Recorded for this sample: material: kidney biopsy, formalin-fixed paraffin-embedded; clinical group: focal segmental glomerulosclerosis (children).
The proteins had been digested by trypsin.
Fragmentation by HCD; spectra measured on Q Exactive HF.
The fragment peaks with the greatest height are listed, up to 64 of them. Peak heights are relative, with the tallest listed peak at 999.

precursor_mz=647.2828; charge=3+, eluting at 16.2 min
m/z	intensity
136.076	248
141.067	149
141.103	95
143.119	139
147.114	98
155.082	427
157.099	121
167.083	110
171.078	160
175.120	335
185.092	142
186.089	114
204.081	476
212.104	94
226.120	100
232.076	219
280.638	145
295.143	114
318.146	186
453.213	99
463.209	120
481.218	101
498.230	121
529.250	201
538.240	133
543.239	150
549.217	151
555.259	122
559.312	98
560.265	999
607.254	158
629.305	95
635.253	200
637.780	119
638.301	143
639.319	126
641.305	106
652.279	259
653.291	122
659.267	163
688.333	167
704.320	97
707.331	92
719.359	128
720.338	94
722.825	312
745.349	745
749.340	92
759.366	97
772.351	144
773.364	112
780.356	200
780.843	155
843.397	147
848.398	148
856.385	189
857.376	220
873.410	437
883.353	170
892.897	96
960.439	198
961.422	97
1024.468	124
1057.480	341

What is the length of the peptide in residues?
Length: 17 residues.

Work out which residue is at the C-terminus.
Arginine, i.e. R.

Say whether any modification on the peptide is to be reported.
Yes, this peptide has carbamidomethylation on C1 and carbamidomethylation on C15.

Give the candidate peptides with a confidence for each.
C[+57.0215]APGYYGNPSQGQPC[+57.0215]QR
Probability: 0.99
Not ruled out: none close

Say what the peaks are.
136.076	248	immonium Y
141.067	149	none
141.103	95	none
143.119	139	none
147.114	98	none
155.082	427	int PG
157.099	121	int PS-28
167.083	110	int PS-18
171.078	160	none
175.120	335	y1
185.092	142	int PS
186.089	114	int QG
204.081	476	a2
212.104	94	int NP
226.120	100	int QP
232.076	219	b2
280.638	145	y4^2+
295.143	114	none
318.146	186	int PGY
453.213	99	none
463.209	120	y3
481.218	101	none
498.230	121	none
529.250	201	y9^2+
538.240	133	none
543.239	150	y4-17
549.217	151	b5
555.259	122	none
559.312	98	none
560.265	999	y4
607.254	158	none
629.305	95	none
635.253	200	none
637.780	119	none
638.301	143	none
639.319	126	none
641.305	106	none
652.279	259	int PGYYGN
653.291	122	none
659.267	163	none
688.333	167	y5
704.320	97	none
707.331	92	none
719.359	128	none
720.338	94	none
722.825	312	none
745.349	745	y6
749.340	92	none
759.366	97	none
772.351	144	none
773.364	112	none
780.356	200	none
780.843	155	none
843.397	147	none
848.398	148	none
856.385	189	y7-17
857.376	220	none
873.410	437	y7
883.353	170	b8
892.897	96	none
960.439	198	y8
961.422	97	none
1024.468	124	none
1057.480	341	y9